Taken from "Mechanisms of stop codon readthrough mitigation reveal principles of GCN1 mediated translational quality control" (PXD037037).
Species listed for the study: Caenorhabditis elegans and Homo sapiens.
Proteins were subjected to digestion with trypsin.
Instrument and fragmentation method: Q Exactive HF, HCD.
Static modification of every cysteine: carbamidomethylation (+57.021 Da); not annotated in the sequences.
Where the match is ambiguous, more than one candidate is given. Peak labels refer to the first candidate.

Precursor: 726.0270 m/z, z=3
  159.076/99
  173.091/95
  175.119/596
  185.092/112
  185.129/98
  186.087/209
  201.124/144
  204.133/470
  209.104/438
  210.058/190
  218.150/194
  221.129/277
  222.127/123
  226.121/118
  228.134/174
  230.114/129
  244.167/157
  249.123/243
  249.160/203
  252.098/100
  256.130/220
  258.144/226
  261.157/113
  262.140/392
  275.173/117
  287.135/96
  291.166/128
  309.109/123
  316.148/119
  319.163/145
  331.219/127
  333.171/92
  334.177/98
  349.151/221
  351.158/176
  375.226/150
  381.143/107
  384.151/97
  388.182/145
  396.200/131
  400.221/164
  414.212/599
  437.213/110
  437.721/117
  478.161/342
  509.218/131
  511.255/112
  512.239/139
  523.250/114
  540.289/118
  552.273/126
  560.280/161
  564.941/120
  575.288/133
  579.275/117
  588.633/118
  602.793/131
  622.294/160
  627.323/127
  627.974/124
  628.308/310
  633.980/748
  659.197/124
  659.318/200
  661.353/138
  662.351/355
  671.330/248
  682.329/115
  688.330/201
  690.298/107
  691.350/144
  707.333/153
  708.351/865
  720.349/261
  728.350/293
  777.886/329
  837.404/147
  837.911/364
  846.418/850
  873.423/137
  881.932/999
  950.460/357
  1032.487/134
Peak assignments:
175.119	y1
230.114	internal AAS
249.160	a2
256.130	internal ASP
331.219	y2
396.200	b3-H2O
414.212	b3
437.721	y7(2+)
552.273	y10(2+)
602.793	y11(2+)
671.330	y12(2+)
688.330	y18(3+)
691.350	b13-H2O(2+)
720.349	precursor-NH3(3+)
728.350	y13(2+)
777.886	y14(2+)
837.404	y15-H2O(2+)
837.911	y15-NH3(2+)
846.418	y15(2+)
873.423	y16-NH3(2+)
881.932	y16(2+)
950.460	y17(2+)
First choice: IYHAHVNHTAASPSTEERR
Probability correct: 99%
Next best: none in contention
Modified residues: none
Chemical formula: C92H142N32O30
Calculated monoisotopic mass: 2175.0570 Da
Cleavages seen: 12 of 18
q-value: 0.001
Protein: Isoform b of Glycogenin-1 (gyg-1, H2KYQ5-2)
Location: 237-255
Order not shown by the fragments: A10-S12, P13-E17